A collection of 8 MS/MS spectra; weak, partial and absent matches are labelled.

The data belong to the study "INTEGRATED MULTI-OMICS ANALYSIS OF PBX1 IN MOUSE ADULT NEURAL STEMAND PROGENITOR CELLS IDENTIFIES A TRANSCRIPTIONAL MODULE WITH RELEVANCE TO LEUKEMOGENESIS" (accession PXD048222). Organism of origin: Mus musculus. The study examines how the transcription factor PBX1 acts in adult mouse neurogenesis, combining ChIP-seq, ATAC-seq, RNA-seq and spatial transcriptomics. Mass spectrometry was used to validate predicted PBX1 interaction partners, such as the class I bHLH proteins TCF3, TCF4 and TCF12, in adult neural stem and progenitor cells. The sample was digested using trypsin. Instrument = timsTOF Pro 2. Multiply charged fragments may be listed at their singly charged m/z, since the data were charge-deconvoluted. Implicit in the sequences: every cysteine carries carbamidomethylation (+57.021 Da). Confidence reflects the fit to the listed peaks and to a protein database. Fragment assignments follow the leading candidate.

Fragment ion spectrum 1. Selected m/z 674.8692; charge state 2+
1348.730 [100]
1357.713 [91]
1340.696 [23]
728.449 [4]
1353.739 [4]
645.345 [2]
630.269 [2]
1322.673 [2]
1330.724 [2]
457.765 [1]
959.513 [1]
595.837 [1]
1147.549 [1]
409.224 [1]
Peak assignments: 595.837 -> y11(2+), 645.345 -> y5-17, 959.513 -> y9-17, 1348.730 -> p
Shortlist:
* ASTLASGVPSRFR: possible, 60%

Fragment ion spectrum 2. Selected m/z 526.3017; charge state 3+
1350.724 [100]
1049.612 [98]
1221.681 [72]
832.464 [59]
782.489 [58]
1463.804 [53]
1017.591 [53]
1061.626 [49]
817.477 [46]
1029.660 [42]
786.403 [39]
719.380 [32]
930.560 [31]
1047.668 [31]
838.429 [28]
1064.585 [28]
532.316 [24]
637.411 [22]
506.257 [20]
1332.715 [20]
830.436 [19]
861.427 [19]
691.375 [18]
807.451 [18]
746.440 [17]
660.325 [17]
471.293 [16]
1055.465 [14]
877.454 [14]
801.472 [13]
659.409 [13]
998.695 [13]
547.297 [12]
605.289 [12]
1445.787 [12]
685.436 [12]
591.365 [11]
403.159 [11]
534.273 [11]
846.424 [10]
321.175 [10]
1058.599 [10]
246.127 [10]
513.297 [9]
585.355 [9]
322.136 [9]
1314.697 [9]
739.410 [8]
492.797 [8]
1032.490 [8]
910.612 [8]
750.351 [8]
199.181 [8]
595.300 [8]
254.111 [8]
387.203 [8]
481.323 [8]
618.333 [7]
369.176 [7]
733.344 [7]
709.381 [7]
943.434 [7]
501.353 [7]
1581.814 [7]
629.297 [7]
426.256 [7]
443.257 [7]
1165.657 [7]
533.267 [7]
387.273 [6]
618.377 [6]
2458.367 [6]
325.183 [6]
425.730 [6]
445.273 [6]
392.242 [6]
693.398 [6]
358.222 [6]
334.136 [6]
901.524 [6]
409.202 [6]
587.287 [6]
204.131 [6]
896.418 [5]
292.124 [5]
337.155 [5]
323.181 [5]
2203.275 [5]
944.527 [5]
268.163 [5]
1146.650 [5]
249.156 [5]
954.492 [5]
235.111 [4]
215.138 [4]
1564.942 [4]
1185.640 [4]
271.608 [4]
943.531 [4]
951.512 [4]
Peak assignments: 321.175 -> y3 +SSK, 659.409 -> y6 +KPL, 746.440 -> y7 +S, 817.477 -> y8 +A, 930.560 -> y9 +L, 1017.591 -> y10 +S, 1221.681 -> y12 +GF, 1350.724 -> y13 +E, 1463.804 -> y14 +L, 1146.650 -> y11-18, 1332.715 -> y13-18, 1445.787 -> y14-18, 199.181 -> a2, 334.136 -> internal EGF
Shortlist:
* ILEGFSLASKPLSSK: confident, 99%
Molecular formula: C72H121N17O22 | Calculated mass: 1575.8872 Da | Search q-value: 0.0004

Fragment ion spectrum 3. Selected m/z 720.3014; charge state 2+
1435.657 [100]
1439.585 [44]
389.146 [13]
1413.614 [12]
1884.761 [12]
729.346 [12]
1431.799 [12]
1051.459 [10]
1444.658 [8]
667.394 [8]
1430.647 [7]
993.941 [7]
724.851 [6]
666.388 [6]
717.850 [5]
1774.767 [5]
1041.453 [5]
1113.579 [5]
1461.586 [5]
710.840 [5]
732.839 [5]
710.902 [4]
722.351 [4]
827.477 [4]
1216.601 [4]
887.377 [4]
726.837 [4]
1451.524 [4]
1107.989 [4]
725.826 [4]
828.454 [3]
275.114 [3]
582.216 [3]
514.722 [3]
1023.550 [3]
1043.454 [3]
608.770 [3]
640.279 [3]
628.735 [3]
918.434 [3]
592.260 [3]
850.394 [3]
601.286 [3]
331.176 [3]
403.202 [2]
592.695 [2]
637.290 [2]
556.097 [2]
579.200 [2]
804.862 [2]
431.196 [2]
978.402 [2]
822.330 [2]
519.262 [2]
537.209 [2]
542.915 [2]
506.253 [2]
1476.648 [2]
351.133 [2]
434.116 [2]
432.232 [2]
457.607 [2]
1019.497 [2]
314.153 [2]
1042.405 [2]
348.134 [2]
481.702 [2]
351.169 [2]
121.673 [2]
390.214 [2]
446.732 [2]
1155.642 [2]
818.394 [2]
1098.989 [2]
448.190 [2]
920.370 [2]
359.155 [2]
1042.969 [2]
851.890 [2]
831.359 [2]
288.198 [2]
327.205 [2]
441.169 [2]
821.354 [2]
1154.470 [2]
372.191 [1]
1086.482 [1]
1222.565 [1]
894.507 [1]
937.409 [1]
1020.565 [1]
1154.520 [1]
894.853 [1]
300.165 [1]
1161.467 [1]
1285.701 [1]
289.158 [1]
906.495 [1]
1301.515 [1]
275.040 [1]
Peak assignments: 1051.459 -> y8, 640.279 -> y10(2+) +LD, 389.146 -> b3 +CLD, 1439.585 -> p
Shortlist:
* CLDPSM[+15.9949]TEWER: possible, 60%

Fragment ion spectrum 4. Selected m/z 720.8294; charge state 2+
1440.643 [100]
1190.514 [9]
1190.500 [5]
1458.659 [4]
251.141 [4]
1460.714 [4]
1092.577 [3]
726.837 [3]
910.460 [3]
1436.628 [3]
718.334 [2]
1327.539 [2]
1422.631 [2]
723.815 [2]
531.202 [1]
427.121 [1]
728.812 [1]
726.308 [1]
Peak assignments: 1190.514 -> y11, 1440.643 -> p
Shortlist:
* LHPSESGWGGEER: possible, 60%

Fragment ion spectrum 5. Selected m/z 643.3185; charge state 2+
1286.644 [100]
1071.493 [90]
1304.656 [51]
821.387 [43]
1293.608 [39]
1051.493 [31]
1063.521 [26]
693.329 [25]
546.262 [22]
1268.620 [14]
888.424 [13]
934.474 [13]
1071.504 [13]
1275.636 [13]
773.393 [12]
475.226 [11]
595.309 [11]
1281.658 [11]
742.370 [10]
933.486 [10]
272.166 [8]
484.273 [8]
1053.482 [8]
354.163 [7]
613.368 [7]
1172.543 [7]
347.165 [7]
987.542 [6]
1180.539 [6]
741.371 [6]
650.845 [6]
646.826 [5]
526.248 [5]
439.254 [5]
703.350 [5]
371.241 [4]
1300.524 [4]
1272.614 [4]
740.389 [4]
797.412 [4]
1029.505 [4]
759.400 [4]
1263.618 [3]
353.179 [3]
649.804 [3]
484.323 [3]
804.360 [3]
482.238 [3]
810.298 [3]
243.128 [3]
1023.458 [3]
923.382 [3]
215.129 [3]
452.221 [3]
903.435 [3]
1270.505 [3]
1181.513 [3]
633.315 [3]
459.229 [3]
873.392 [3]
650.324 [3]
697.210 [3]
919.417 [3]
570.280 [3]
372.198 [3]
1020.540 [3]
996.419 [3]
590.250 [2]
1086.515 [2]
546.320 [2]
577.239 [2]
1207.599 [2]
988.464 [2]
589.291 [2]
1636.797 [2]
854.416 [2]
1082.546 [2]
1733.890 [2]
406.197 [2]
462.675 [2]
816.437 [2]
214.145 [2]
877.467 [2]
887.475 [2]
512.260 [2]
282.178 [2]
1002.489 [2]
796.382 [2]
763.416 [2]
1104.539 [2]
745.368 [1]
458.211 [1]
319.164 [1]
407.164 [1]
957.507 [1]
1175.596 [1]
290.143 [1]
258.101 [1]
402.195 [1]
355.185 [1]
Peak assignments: 482.238 -> y4, 873.392 -> y7 +MM[+15.9949]L, 1071.493 -> y9 +PT, 1172.543 -> y10 +T, 1053.482 -> y9-18
Shortlist:
* LTPTMM[+15.9949]LYSGR: possible, 50%
* LTPTM[+15.9949]MLYSGR: possible, 45%
The peaks do not settle the modification site.

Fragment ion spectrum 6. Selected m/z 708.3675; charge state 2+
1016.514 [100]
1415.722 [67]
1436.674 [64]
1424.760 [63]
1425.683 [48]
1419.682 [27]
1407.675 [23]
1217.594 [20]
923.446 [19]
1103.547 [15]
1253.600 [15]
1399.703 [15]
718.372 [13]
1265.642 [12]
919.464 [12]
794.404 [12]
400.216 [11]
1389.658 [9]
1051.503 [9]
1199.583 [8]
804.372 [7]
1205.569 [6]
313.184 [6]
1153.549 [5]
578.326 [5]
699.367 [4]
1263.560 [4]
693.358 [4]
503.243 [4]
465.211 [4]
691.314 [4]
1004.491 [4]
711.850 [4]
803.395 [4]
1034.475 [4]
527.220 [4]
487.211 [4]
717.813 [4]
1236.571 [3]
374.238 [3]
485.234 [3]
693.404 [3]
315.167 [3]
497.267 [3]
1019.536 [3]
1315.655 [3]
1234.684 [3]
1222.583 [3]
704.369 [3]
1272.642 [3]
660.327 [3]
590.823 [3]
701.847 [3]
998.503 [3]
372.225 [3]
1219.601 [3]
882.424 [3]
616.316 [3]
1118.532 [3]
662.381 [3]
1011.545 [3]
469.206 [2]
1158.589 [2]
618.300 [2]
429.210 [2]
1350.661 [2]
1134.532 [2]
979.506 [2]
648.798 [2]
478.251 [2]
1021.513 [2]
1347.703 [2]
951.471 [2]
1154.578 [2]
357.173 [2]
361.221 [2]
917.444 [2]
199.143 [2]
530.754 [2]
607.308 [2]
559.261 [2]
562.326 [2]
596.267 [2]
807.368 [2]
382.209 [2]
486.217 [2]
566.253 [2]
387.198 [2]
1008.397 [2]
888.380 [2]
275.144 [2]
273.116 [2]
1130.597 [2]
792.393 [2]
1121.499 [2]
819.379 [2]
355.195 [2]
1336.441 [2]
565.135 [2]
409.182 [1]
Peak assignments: 361.221 -> y3 +VSR, 662.381 -> y6 +TTV, 919.464 -> y8 +PC, 1016.514 -> y9 +P, 1103.547 -> y10 +S, 1217.594 -> y11 +N, 199.143 -> b2 +VV, 313.184 -> b3 +N, 400.216 -> b4 +S, 497.267 -> b5 +P, 1154.578 -> b11, 998.503 -> y9-18, 1199.583 -> y11-18, 382.209 -> b4-18, 372.225 -> a4, 699.367 -> p-18(2+), 1415.722 -> p
Shortlist:
* VVNSPPCTTVVSR: confident, 99%
Molecular formula: C59H102N18O20S | Calculated mass: 1414.7238 Da | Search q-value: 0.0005

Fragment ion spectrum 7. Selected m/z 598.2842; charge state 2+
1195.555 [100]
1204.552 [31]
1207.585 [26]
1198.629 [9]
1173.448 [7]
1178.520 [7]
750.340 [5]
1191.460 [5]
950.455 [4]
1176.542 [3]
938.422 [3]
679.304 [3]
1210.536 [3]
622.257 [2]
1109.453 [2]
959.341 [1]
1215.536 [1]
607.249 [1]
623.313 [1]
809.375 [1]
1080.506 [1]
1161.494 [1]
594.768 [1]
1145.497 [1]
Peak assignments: 623.313 -> y5, 809.375 -> y7 +AD, 938.422 -> y8 +E, 1195.555 -> p
Shortlist:
* KEEADSFNQK: probable, 90%
Molecular formula: C50H78N14O20 | Calculated mass: 1194.5517 Da | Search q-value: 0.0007

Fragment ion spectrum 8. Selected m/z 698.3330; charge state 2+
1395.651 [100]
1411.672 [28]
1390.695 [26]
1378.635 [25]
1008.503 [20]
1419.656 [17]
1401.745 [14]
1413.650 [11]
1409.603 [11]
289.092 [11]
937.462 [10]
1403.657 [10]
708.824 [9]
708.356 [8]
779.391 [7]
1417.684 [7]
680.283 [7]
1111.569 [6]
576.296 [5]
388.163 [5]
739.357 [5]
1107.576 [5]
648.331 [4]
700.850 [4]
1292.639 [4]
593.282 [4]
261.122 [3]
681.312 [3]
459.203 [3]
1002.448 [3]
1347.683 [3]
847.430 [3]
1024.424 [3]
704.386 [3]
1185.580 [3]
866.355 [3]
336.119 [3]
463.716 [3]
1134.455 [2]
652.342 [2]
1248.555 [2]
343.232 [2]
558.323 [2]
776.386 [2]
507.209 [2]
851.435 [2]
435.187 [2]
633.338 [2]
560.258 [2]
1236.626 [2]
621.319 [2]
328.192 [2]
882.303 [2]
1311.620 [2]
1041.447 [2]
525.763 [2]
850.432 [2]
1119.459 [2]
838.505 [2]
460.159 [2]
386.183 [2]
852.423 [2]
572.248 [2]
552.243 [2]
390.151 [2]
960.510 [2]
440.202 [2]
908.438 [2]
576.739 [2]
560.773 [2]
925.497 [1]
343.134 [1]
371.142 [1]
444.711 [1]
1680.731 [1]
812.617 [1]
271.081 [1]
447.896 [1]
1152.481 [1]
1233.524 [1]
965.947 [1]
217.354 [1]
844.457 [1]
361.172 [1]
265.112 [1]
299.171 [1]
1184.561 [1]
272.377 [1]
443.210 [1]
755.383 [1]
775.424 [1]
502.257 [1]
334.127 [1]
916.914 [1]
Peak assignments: 343.232 -> y3 +PVK, 621.319 -> y5 +YD, 708.356 -> y6 +S, 779.391 -> y7 +A, 850.432 -> y8 +A, 937.462 -> y9 +S, 1008.503 -> y10 +A, 1107.576 -> y11 +V, 289.092 -> b2 +CQ, 388.163 -> b3 +V, 459.203 -> b4 +A, 271.081 -> b2-18, 371.142 -> b3-17, 1395.651 -> p
Shortlist:
* CQVASAASYDPVK: confident, 99%
Molecular formula: C59H94N16O21S | Calculated mass: 1394.6500 Da | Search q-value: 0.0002